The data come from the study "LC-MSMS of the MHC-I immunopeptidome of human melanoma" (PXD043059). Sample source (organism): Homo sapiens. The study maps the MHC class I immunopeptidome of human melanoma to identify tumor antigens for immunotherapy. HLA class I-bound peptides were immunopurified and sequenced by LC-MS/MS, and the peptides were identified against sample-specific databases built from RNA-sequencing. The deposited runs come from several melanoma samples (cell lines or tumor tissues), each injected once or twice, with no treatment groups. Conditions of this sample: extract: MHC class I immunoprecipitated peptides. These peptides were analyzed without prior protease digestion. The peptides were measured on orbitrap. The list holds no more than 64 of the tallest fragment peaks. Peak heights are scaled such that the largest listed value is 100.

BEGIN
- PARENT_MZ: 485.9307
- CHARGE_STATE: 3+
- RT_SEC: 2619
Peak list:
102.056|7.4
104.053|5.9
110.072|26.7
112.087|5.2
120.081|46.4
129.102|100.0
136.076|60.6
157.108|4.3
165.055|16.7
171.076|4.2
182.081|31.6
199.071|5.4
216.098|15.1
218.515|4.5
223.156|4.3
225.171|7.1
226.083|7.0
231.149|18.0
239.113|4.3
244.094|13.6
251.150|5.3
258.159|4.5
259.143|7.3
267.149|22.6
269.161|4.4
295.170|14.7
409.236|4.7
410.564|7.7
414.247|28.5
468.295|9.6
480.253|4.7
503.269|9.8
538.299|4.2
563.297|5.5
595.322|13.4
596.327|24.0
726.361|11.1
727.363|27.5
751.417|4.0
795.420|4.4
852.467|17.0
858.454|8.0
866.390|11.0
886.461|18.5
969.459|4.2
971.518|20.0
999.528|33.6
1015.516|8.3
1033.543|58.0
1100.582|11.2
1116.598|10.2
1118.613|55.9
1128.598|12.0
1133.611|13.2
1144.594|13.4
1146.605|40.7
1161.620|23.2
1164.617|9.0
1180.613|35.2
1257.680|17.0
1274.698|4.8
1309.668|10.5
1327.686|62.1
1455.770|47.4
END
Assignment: KFFTDRKTHLY
Certainty: 99%
Mods: none
Monoisotopic mass: 1454.7670 Da
Matched intensity: 43%
Bond coverage: 7 of 10
From protein: Calmegin (CLGN, O14967)
Position in protein: 219-229
Species: Homo sapiens
Stretches of unproven order: T4-D5, K7-H9
Fragment matches:
182.08 y(1)
295.17 y(2)
409.24 y(6)++
1033.54 y(8)
1180.61 y(9)
1327.69 y(10)
795.42 b(6)
1161.62 b(9)
1274.70 b(10)
1015.52 y(8)-H2O
1309.67 y(10)-H2O
258.16 b(2)-H2O
259.14 b(2)-NH3
1144.59 b(9)-NH3
1257.68 b(10)-NH3
480.25 p-NH3+++
1455.77 p
110.07 H immonium
112.09 R-NH3 immonium
120.08 F immonium
136.08 Y immonium